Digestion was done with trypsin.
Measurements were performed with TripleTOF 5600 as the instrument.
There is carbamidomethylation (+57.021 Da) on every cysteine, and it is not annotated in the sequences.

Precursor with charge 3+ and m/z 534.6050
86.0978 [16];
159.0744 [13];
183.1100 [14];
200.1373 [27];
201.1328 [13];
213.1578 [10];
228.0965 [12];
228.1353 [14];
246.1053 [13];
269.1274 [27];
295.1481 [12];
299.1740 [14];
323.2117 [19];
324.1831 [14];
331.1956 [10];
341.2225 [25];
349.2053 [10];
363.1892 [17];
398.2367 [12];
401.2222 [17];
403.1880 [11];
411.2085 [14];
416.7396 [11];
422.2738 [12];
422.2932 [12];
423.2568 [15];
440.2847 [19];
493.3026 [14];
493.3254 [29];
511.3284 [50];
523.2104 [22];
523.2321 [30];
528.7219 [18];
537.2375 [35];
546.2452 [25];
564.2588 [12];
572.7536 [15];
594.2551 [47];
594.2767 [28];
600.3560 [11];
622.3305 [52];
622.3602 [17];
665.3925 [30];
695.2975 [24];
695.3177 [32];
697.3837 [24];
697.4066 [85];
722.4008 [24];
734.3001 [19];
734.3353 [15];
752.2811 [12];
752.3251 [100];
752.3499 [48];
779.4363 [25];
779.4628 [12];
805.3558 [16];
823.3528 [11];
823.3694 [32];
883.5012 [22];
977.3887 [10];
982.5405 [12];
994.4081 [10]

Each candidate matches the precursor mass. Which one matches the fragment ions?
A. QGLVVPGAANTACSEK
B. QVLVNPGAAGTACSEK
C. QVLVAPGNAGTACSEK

Candidate C: QVLVAPGNAGTACSEK.

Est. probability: 99%
Fragment annotation:
ion	m/z
y3+	363.1892
y4+	523.2104
y5+	594.2551
y6+	695.2975
y7+	752.3251
y8+	823.3694
y10+	994.4081
y11++	546.2452
b2+	228.1353
b3+	341.2225
b4+	440.2847
b5+	511.3284
b7+	665.3925
b8+	779.4363
y7-H2O+	734.3001
y8-H2O+	805.3558
y10-NH3+	977.3887
y11-H2O++	537.2375
y12-H2O++	572.7536
b3-H2O+	323.2117
b4-H2O+	422.2738
b4-NH3+	423.2568
a2+	200.1373
int. VL	213.1578
imm. L/I	86.0978